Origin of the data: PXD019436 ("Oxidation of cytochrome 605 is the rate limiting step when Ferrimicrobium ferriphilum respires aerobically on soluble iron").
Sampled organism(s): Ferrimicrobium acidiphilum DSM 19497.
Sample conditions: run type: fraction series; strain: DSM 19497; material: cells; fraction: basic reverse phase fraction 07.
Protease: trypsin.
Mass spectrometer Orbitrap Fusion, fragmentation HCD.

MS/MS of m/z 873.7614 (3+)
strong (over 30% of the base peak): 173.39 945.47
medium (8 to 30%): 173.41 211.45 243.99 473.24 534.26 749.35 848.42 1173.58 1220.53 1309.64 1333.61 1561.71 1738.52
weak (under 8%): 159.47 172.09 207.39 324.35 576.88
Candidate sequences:
* GAYELLEDAEEILDLPVGATTQ[Deamidated]DR	favoured
Precursor neutral mass: 2618.262 Da
Matched peaks:
473.24 → y9^2
534.26 → b5
749.35 → y7
848.42 → y8
945.47 → y9
1173.58 → y11
1220.53 → b11
1333.61 → b12
1561.71 → b14